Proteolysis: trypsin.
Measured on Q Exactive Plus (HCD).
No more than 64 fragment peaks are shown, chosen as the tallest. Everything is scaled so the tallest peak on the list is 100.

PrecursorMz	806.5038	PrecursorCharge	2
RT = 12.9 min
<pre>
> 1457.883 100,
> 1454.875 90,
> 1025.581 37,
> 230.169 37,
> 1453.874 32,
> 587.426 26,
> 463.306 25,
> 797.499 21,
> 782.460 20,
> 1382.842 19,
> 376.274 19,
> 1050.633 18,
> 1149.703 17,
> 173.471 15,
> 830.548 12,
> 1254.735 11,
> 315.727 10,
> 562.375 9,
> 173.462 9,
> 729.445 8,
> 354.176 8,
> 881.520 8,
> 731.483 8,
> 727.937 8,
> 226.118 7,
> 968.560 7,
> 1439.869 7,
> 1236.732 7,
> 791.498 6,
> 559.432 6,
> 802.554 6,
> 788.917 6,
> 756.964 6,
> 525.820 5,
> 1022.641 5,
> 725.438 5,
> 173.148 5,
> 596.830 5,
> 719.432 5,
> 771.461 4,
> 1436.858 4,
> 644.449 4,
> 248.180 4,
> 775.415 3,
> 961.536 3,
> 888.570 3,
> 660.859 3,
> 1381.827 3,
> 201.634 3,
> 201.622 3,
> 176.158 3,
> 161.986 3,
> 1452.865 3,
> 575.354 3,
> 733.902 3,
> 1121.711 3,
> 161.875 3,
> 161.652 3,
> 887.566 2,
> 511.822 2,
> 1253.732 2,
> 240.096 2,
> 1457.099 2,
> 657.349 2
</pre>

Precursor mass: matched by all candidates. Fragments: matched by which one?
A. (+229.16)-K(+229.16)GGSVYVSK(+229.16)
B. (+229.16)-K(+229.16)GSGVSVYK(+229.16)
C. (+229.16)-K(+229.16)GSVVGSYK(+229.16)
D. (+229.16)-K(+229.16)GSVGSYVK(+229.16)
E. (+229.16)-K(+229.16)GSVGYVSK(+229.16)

E.

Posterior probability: 99%
Labelled peaks: 230.169: intact tag, 376.274: y1+, 463.306: y2+, 525.820: b6++, 559.432: a1+, 562.375: y3+, 575.354: b7++, 587.426: b1+, 644.449: b2+, 725.438: y4+, 731.483: b3+, 782.460: y5+, 797.499: parent-H2O++, 802.554: a4+, 830.548: b4+, 881.520: y6+, 887.566: b5+, 968.560: y7+, 1022.641: a6+, 1025.581: y8+, 1050.633: b6+, 1121.711: a7+, 1149.703: b7+, 1236.732: b8+